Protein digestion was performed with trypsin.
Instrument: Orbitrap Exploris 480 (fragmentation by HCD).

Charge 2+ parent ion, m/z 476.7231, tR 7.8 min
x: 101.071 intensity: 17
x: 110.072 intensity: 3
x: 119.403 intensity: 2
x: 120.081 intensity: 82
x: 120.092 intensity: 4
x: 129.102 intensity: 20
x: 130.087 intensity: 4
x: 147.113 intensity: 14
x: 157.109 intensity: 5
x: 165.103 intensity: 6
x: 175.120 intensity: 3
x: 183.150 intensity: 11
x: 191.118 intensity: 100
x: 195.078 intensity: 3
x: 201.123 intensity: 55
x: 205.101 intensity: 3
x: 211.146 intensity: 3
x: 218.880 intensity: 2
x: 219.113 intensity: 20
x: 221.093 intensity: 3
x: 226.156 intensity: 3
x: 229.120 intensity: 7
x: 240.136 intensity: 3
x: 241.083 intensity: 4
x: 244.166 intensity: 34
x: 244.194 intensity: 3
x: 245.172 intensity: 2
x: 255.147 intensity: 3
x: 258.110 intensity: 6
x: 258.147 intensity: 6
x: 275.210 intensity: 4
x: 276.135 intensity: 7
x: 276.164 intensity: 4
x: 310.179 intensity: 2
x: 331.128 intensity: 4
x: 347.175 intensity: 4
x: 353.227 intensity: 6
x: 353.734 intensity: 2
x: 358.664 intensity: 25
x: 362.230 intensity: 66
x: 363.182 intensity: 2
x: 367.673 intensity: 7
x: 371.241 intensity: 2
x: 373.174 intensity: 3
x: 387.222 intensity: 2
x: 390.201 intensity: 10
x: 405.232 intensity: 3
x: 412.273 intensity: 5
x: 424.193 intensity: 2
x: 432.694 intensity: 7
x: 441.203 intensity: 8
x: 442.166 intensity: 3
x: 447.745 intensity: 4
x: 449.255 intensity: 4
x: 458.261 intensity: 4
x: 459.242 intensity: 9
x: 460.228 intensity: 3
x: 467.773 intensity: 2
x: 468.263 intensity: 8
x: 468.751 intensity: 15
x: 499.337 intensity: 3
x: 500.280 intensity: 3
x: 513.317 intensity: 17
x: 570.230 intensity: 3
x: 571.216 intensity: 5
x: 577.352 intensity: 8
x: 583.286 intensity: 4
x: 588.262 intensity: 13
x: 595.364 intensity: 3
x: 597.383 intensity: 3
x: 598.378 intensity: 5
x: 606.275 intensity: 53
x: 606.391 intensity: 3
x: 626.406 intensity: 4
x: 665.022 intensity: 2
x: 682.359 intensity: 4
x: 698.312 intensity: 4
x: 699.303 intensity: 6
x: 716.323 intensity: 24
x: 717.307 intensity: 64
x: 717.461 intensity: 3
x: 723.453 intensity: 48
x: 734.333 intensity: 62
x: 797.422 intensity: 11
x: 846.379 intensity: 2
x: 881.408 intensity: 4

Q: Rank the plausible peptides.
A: AFQESNEK - 0.99

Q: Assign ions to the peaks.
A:
ion	m/z
immonium Q	101.071
immonium F	120.081
y1-H2O	129.102
y1-NH3	130.087
y1	147.113
a2	191.118
b2	219.113
int. QE	258.110
y2-H2O	258.147
int. FQ	276.135
int. ESN	331.128
b3	347.175
y6-H2O++	358.664
y6++	367.673
y3-NH3	373.174
y3	390.201
y7-NH3++	432.694
y7++	441.203
y5-H2O	588.262
y5	606.275
y6-H2O	716.323
y6-NH3	717.307
y6	734.333
y7	881.408